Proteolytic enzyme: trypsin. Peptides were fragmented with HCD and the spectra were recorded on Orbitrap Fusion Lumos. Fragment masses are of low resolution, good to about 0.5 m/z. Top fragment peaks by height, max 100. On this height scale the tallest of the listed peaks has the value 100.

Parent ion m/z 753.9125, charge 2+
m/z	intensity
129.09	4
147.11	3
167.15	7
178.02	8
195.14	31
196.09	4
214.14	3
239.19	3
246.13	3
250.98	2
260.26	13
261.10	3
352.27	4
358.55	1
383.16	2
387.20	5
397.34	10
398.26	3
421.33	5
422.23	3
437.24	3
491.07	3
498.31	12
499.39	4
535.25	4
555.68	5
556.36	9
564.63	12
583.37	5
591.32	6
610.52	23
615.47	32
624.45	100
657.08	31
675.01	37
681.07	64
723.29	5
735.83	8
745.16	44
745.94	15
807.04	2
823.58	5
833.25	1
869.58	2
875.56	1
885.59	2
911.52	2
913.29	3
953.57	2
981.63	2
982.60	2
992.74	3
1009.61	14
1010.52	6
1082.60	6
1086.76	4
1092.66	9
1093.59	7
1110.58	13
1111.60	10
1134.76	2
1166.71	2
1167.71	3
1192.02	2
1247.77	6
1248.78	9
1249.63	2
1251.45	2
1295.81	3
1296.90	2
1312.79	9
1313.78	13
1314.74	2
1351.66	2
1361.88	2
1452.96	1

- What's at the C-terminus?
  Lysine, written K.

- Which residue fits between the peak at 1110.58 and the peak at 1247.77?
  The spacing of 137.19 matches histidine (H), whose residue mass is 137.06.

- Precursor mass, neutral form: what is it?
  1505.810 Da = 2 × (m/z − 1.00728).

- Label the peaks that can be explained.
  - 147.11: y1 +K
- 260.26: y2 +I
- 397.34: y3 +H
- 498.31: y4 +T
- 1086.76: y9
- 1312.79: y11 +PE
- 657.08: y11^2
- 195.14: b2 +GH
- 421.33: b4 +PE
- 823.58: b7 +RVF
- 1009.61: b9 +SV
- 1110.58: b10 +T
- 1247.77: b11 +H
- 624.45: b11^2
- 681.07: b12^2 +I
- 129.09: y1-H2O
- 1295.81: y11-NH3
- 1092.66: b10-H2O
- 615.47: b11-H2O^2
- 167.15: a2
- 981.63: a9
- 1082.60: a10
- 745.16: precursor-H2O^2
- 398.26: y3 M+1
- 499.39: y4 M+1
- 1010.52: b9 M+1
- 1111.60: b10 M+1
- 1296.90: y11-NH3 M+1

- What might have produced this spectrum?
  1. GHPERVFSVTHIK (confidence 99%)

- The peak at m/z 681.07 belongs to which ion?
  m/z 681.07 is labelled b12^2, which refers to the first 12 residues (GHPERVFSVTHI), charge 2+.

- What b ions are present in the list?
  b2, b4, b7, b9, b10, b11 and b12.

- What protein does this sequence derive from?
  Synaptic vesicle glycoprotein 2A (Sv2a, Q9JIS5), residues 386 to 398.

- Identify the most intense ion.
  m/z 624.45, ion b11^2, the first 11 residues (GHPERVFSVTH), charge 2+.